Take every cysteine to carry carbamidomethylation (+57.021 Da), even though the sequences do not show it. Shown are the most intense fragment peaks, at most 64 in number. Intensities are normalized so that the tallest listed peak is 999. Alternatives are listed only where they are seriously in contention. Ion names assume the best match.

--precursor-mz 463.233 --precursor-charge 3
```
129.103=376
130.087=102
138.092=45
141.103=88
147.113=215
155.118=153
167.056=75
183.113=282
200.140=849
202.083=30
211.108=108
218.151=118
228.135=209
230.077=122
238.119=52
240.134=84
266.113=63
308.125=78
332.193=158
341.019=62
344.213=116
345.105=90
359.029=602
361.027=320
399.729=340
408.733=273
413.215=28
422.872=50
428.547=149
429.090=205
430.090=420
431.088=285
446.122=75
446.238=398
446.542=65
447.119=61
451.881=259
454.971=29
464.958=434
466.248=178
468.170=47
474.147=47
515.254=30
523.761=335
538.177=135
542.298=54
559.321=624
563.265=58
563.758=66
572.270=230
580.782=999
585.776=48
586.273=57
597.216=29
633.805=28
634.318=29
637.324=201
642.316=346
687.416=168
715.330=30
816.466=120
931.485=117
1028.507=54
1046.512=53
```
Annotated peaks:
y1: 147.11
y2: 218.15
y3: 332.19
y4: 446.24
y5: 559.32
y6: 687.42
y6 2+: 344.21
y7: 816.47
y7 2+: 408.73
y8: 931.49
y8 2+: 466.25
y9: 1046.51
y9 2+: 523.76
y10 2+: 580.78
y11 2+: 637.32
b2: 228.14
b10 2+: 585.78
y1-H2O: 129.10
y1-NH3: 130.09
y5-NH3: 542.30
y7-H2O 2+: 399.73
y9-H2O: 1028.51
y10-NH3 2+: 572.27
b2-NH3: 211.11
a2: 200.14
int(ND-CO): 202.08
int(ND): 230.08
int(NDD): 345.11
int(LNNA): 413.22
int(NDDE): 474.15
b10 2+ isotope: 586.27
Hits:
1. NLNDDEKLNNAK (0.99)
Neutral mass: 1386.677 Da | Residues whose order the peaks leave open: none

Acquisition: The sample under study is from Homo sapiens. Dissociation method: HCD.